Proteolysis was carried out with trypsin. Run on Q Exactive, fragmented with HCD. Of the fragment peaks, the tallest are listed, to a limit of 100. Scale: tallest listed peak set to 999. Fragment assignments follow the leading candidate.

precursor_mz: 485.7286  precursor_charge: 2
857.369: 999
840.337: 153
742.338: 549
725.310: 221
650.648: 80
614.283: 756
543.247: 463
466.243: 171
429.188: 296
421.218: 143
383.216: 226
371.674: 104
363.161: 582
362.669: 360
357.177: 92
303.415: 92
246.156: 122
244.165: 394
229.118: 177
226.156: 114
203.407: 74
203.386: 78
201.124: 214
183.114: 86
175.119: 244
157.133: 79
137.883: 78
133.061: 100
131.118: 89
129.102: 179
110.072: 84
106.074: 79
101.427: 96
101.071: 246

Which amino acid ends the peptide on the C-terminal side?
R, arginine.

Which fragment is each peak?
{"101.071": "imm Q", "110.072": "imm H", "175.119": "y1", "201.124": "a2", "229.118": "b2", "246.156": "y2", "357.177": "b3", "371.674": "y6 2+", "383.216": "y3", "429.188": "y7 2+", "543.247": "y4", "614.283": "y5", "725.310": "b6", "742.338": "y6", "840.337": "y7-NH3", "857.369": "y7"}

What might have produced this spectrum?
IDQAC(cam)HAR
P(correct): 99%

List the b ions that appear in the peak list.
b2, b3 and b6.

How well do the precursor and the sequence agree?
The computed m/z is 485.7298; the error is therefore -2.5 ppm.